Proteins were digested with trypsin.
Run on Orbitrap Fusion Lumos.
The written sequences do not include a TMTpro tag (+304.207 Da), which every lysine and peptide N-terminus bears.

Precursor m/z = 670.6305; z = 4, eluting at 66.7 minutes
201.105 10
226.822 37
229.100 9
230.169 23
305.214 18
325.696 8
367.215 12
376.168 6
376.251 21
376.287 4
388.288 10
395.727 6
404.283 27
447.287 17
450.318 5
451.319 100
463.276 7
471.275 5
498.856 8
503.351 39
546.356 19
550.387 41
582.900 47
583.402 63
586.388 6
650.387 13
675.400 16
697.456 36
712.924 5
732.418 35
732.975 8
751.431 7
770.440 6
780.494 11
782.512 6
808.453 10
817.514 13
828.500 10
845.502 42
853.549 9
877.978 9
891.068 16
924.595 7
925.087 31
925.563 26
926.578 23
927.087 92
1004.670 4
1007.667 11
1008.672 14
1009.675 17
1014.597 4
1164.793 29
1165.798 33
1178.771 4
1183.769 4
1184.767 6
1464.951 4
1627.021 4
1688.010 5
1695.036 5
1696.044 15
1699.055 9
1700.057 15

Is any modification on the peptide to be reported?
Yes, specifically oxidation on M3.

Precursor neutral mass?
2678.493 Da, which is the difference m/z − 1.00728 multiplied by 4.

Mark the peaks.
y(1) +K = 451.319 | y(2) +V = 550.387 | y(3) +F = 697.456 | y(4) +M = 828.500 | y(5)²⁺ +P = 463.276 | b(1) +V = 404.283 | b(2) +V = 503.351 | b(3) +M[+15.9949] = 650.387 | b(4) +T = 751.431 | b(5) +G = 808.453 | b(8)²⁺ +PSK = 712.924 | b(9)²⁺ +D = 770.440 | b(11)²⁺ +NT = 877.978 | b(3)-CH4SO = 586.388 | a(1) = 376.287 | int PMF = 376.168 | cleaved tag = 305.214

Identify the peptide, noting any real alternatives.
VVM[+15.9949]TGPSKDNTPMFVK
Match confidence: 0.99
Another precursor seems to contribute: AAVEGIPALKK (3+), giving b(2) = 447.287 | b(3) = 546.356 | b(4) = 675.400 | b(5) = 732.418 | b(6) = 845.502 | y(5) = 1164.793